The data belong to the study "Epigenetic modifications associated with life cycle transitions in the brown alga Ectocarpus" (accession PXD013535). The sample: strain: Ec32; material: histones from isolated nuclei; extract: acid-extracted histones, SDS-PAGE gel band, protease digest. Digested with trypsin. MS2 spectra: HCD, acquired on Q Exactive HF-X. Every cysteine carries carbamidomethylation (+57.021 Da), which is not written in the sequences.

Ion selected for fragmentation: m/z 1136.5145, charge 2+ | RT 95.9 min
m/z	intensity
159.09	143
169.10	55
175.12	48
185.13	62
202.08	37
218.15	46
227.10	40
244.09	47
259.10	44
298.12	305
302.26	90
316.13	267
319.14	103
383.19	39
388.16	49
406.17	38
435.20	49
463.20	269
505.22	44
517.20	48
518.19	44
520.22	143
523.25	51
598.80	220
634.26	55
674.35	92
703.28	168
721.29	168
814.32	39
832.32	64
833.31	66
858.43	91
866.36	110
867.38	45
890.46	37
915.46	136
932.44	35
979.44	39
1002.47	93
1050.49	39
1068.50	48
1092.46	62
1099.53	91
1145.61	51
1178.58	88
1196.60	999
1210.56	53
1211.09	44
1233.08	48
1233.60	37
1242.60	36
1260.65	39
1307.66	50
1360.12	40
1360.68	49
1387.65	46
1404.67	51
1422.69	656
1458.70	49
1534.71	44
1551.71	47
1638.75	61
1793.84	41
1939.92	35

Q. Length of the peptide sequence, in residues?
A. 21 residues in total.

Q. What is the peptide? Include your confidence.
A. {"[Acetyl]-SWFGNSEPEPPSGPSPMDLAK": "very high, 99%"}

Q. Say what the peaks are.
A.
imm(W)	159.09
internal LA	185.13
internal NS	202.08
y(2)	218.15
internal EP	227.10
internal GNS	259.10
b(2)-H2O	298.12
b(2)	316.13
internal FGN	319.14
a(3)	435.20
b(3)	463.20
internal WFGN	505.22
b(4)	520.22
internal PPSGPS	523.25
y(12)²⁺	598.80
b(5)	634.26
y(6)	674.35
b(6)-H2O	703.28
b(6)	721.29
b(7)-H2O	832.32
b(7)-NH3	833.31
y(8)	858.43
y(9)	915.46
y(10)	1002.47
y(11)	1099.53
y(12)-H2O	1178.58
y(12)	1196.60
y(14)-H2O	1404.67
y(14)	1422.69
y(15)-NH3	1534.71
y(15)	1551.71
y(16)	1638.75

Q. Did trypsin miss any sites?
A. Zero missed sites.

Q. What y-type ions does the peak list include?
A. y2, y6, y8, y9, y10, y11, y12, y14, y15 and y16.

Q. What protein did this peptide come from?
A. Mitochondrial import inner membrane translocase subunit (Tim10, D8LMX7), residues 2 to 22.